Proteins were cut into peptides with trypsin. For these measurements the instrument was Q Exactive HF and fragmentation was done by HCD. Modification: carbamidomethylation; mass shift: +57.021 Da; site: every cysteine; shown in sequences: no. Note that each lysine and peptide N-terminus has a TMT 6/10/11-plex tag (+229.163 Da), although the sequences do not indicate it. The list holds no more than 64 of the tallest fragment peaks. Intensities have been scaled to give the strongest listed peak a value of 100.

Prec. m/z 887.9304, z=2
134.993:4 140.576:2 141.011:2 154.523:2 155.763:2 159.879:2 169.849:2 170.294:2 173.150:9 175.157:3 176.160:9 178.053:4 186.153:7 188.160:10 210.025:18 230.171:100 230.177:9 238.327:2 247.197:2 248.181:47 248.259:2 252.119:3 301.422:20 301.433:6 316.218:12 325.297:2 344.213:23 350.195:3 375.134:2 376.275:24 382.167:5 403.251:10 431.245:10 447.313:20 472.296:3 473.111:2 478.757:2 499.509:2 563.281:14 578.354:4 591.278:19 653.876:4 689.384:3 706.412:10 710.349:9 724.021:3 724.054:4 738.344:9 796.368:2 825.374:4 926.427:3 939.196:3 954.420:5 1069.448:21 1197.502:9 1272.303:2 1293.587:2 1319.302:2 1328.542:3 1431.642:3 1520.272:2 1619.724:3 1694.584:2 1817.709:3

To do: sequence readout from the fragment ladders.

The precursor appears at m/z 887.9304 with charge 2+; its neutral mass is 1773.846 Da.

Here is the y series, read from the C-terminus and starting from water plus a proton (19.018):
y1 376.275: +357.257 = K(+229.16)
y2 447.313: +71.038 = A
y3 578.354: +131.041 = M
y4 706.412: +128.058 = Q
y? 1431.642: +725.230 = an unassigned stretch
The gap from the last y ion to the whole peptide (MH+) is 343.21, which corresponds to N with the terminal +229.16

In the b series, reading runs from the N-terminus and begins at a proton (1.007):
b1 344.213: +343.206 = N with the terminal +229.16
b2 431.245: +87.032 = S
b3 591.278: +160.033 = C(+57.02)
b4 738.344: +147.066 = F
b5 825.374: +87.030 = S
b6 954.420: +129.046 = E
b7 1069.448: +115.028 = D
b8 1197.502: +128.054 = Q
b9 1328.542: +131.040 = M
The gap from the last b ion to the whole peptide (MH+, less water) is 428.30, which corresponds to possibly A + K(+229.16) (order not shown)

With a calculated mass of 1773.843 Da, NSCFSEDQMAK is the matched peptide.

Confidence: secure, 99%
Peak labels:
y1 +K: 376.275
y2 +A: 447.313
y3 +M: 578.354
y4 +Q: 706.412
y10: 1431.642
b1 +N: 344.213
b2 +S: 431.245
b3 +C: 591.278
b4 +F: 738.344
b5 +S: 825.374
b6 +E: 954.420
b7 +D: 1069.448
b8 +Q: 1197.502
b9 +M: 1328.542
y4-NH3: 689.384
a1: 316.218
a2: 403.251
a3: 563.281
a4: 710.349
a6: 926.427
int. DQM: 375.134
whole tag: 230.171